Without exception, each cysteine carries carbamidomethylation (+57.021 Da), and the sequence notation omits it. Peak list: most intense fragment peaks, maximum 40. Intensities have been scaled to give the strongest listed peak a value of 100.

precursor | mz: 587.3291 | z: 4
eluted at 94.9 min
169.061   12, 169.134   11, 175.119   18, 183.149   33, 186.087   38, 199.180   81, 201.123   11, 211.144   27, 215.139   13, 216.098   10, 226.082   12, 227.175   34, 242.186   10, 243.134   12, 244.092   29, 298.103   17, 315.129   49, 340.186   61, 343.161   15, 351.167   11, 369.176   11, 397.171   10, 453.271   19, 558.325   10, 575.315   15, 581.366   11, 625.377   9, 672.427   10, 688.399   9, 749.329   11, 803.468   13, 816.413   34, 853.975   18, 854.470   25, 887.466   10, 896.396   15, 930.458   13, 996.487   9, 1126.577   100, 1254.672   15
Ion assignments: 175.12 is y1, 816.41 is y6, 930.46 is y7, 1126.58 is y9, 1254.67 is y10, 853.98 is y14(2+), 227.18 is b2, 199.18 is a2, 315.13 is internal ANE, 340.19 is internal PIE, 343.16 is internal NEV, 453.27 is internal PIEI, 581.37 is internal PIEIK, 854.47 is y14(2+)+i
Best hit: LLANEVPIEIKPVNPPHFYR [high, 90%]
PTMs: none
Molecular formula: C111H172N28O28
Calculated monoisotopic mass: 2345.2896 Da
Precursor mass error: -1.0 ppm
Matched intensity: 57%
Cleavages seen: 7 of 19
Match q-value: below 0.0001
Protein: Acyl-coenzyme A thioesterase 8 (ACOT8, E6ZG77)
Protein's organism: Dicentrarchus labrax

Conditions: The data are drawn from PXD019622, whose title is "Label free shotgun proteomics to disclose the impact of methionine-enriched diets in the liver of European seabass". organism=Dicentrarchus labrax. Sample details: material: liver; time: 85 days of feeding. Enzyme: trypsin. Data were collected on Q Exactive.